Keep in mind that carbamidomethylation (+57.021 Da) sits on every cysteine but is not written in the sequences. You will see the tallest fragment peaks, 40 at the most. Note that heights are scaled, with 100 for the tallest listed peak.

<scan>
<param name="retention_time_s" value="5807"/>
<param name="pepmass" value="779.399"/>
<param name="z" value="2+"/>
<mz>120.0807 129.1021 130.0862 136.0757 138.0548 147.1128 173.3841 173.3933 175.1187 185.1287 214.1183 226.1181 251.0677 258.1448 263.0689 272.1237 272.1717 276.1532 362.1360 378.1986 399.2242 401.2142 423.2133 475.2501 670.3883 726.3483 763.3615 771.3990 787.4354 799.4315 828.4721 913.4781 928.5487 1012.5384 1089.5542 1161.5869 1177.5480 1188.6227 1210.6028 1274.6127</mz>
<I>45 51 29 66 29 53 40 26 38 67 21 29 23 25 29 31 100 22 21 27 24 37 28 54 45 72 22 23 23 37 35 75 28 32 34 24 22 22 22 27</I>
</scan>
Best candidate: IAVDM[Oxidation]VNEGLVEPR, 99%
Modifications: oxidation on M5; Explained intensity: 36%; Cleavages seen: 10 of 13; Observed mass: 1556.783 Da; Order not fixed by the main ion series: I1-A2, G9-V11
Annotated peaks: 175.1187 y1, 185.1287 b2, 272.1717 y2, 362.1360 int VDM[Oxidation], 399.2242 b4, 401.2142 y3, 670.3883 y6, 799.4315 y7, 913.4781 y8, 1012.5384 y9, 1210.6028 y11-CH4SO, 1274.6127 y11

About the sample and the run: Sample conditions: organism: human gut microbiota; material: fecal microbes (stool). For digestion, trypsin was used. How were the spectra acquired? On Orbitrap Fusion, using HCD.